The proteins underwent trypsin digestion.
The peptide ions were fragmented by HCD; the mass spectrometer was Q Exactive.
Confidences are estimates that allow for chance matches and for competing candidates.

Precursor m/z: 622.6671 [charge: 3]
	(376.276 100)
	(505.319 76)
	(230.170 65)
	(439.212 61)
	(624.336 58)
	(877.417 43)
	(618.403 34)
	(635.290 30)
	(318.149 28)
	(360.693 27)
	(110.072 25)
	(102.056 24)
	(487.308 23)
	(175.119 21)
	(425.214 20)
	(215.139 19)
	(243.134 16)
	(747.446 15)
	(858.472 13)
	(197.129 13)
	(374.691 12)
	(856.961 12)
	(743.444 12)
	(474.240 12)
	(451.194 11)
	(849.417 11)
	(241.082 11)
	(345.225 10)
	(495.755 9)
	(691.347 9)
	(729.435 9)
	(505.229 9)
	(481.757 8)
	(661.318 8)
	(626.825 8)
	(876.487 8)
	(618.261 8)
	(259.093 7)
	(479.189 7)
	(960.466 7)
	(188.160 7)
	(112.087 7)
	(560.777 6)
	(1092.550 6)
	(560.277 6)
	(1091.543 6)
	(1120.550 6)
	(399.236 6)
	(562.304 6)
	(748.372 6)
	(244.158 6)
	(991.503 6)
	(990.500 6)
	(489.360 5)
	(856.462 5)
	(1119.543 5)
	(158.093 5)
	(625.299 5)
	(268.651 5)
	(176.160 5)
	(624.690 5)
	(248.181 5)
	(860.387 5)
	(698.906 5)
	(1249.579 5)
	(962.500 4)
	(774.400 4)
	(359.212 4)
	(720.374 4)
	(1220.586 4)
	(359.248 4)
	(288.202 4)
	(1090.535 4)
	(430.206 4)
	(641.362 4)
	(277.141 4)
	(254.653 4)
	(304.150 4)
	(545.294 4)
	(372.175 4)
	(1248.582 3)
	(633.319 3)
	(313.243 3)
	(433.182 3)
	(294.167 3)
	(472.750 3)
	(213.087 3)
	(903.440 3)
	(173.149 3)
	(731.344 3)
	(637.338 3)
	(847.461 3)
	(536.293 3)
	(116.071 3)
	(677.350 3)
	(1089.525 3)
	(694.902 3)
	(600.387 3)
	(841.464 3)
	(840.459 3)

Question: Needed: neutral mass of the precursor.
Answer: Subtract 1.00728 from the m/z and multiply the result by 3: 1864.979 Da.

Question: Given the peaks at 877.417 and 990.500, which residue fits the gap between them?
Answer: The gap comes to 113.083. The residue that fits is leucine or isoleucine (L/I), residue mass 113.084.

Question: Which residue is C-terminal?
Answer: Lysine, symbol K.

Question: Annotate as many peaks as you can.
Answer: 102.056 (imm E), 230.170 (cleaved tag), 359.248 (y1-NH3), 372.175 (internal-IEE), 376.276 (y1), 489.360 (y2), 600.387 (y3-H2O), 618.403 (y3), 729.435 (y4-H2O), 731.344 (b4-H2O), 747.446 (y4), 849.417 (a5), 858.472 (y5-H2O), 860.387 (b5-NH3), 876.487 (y5), 877.417 (b5), 962.500 (a6), 990.500 (b6), 991.503 (b6 iso1), 1091.543 (a7), 1092.550 (a7 iso1), 1119.543 (b7), 1120.550 (b7 iso1), 1220.586 (a8), 1248.582 (b8), 1249.579 (b8 iso1)

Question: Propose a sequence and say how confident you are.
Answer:
1) (tmt)-C(cam)MVEQIEEEIK(tmt) | good
2) (tmt)-C(cam)MVQEIEEEIK(tmt) | speculative
These differ by one swap of neighbours.

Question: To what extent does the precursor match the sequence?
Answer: m/z calculated: 622.6633. Resulting error: +6.1 ppm.

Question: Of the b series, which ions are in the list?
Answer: b5, b6, b7 and b8.

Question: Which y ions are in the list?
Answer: y1, y2, y3, y4 and y5.

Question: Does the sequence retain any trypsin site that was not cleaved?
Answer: No site was missed.